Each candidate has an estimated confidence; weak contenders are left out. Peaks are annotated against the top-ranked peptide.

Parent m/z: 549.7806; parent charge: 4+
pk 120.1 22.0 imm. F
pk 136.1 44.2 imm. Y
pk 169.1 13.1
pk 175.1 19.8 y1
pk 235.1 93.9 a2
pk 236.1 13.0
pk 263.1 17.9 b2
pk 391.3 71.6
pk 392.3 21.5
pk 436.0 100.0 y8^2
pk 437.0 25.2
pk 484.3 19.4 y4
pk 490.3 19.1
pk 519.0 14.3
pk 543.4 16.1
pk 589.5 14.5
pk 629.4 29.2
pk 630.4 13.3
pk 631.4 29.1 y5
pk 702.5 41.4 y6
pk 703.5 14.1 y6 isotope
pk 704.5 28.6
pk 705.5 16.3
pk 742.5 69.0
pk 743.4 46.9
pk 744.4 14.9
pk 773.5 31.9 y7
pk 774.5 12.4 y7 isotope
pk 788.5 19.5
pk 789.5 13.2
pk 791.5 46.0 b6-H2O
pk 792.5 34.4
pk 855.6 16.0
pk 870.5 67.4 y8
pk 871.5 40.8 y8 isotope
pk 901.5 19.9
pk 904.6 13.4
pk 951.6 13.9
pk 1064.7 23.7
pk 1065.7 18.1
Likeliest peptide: DFYLNRYPSGLPAAFTHAR (prob. 90%)
Modifications: none
Formula: C102H146N28O27
Theoretical neutral mass: 2195.0912 Da

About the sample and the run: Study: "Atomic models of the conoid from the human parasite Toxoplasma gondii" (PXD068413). The sample analysed here came from Toxoplasma gondii. The peptides come from proteins digested with trypsin. The experiment used Orbitrap Eclipse as its mass spectrometer. Fragment masses are of low resolution, good to about 0.5 m/z.